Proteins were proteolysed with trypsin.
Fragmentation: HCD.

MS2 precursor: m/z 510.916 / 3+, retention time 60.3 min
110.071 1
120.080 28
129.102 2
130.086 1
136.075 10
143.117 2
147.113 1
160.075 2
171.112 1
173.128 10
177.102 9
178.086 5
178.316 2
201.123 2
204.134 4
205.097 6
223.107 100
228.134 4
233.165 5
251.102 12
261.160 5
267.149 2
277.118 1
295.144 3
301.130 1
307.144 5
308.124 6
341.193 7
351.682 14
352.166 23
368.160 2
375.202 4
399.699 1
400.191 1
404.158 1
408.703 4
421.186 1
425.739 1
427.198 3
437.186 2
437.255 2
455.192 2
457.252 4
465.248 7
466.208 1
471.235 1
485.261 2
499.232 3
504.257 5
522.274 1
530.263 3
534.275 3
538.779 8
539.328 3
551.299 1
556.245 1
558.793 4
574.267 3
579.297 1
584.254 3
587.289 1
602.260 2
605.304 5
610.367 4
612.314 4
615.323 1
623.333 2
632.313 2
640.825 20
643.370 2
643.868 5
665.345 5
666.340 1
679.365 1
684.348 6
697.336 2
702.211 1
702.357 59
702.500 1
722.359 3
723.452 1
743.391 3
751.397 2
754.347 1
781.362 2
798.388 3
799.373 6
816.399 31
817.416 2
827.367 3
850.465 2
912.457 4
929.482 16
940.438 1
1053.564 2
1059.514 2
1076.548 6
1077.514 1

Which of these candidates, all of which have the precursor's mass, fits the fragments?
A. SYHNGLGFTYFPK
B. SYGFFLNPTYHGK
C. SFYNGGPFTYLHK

The answer is SYGFFLNPTYHGK, option B. The counts of b and y ions that match are 4 for A, 20 for B and 2 for C.

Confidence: 99%
Peak assignments:
  223.11 a2
  702.36 y6
  816.40 y7
  120.08 imm F
  352.17 internal GFF
  640.83 y11(2+)
  929.48 y8
  351.68 y6(2+)
  251.10 b2
  136.08 imm Y
  177.10 internal GF-28
  538.78 y9(2+)
  341.19 y3
  465.25 y8(2+)
  799.37 y7-17
  684.35 y6-18
  1076.55 y9
  308.12 b3
  205.10 internal GF
  233.17 internal FL-28
  605.30 y5
  504.26 y4
  261.16 internal FL
  612.31 y10(2+)
  375.20 internal FLN
  204.13 y2
  228.13 internal LN
  912.46 y8-17
  408.70 y7(2+)
  584.25 b5-18
  574.27 a5
  798.39 y7-18
  499.23 internal PTYH
  427.20 a4
  530.26 y9-17(2+)
  295.14 internal FF
  722.36 y12(2+)
  602.26 b5
  267.15 internal FF-28
  632.31 y11-17(2+)
  455.19 b4
  368.16 internal YGF
  697.34 b6-18
  437.19 b4-18
  129.10 y1-18
  399.70 y7-18(2+)
  301.13 internal YH
  400.19 y7-17(2+)
  147.11 y1
  110.07 imm H
  587.29 y5-18
  130.09 y1-17
  522.27 internal FFLN